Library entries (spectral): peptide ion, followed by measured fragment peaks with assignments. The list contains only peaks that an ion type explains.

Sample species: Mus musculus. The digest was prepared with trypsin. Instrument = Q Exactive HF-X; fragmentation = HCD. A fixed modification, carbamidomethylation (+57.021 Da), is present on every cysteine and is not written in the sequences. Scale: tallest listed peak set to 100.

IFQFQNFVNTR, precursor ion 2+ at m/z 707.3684
101.072 51 imm Q
120.081 85 imm F
175.120 16 y1
233.166 77 a2
248.140 11 FQ-CO internal
258.160 11 y2-H2O
261.160 42 b2
276.135 49 FQ internal
276.168 16 y2
389.218 39 b3
390.214 38 y3
489.280 32 y4
568.286 38 y9-H2O 2+
636.347 32 y5
750.389 54 y6
861.427 11 y7-NH3
878.448 64 y7
1025.519 100 y8
1136.549 20 y9-NH3
1153.578 43 y9
Confidence in the match: very high

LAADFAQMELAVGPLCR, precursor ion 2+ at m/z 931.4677
120.081 45 imm F
334.139 41 ADF internal
545.294 30 y4
602.308 100 y5
701.370 55 y6
737.367 66 y13-H2O 2+
772.418 54 y7
885.505 43 y8
1014.540 45 y9
1145.574 43 y10
1273.637 33 y11
Confidence in the match: very high

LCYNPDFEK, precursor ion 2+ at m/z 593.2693
102.055 23 imm E
120.081 30 imm F
129.103 100 y1-H2O
130.086 26 y1-NH3
136.076 72 imm Y
147.113 34 y1
246.127 24 a2
274.122 62 b2
635.304 83 y5
749.347 38 y6
912.410 76 y7
1072.439 28 y8
Confidence in the match: very high

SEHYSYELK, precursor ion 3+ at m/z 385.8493
102.056 14 imm E
110.072 25 imm H
129.103 68 y1-H2O
130.087 27 y1-NH3
136.076 100 imm Y
147.113 42 y1
260.197 30 y2
354.143 17 b3
371.230 30 y3-H2O
552.303 11 y4
586.230 10 b5-H2O
604.236 12 b5
639.335 9 y5
Confidence in the match: very high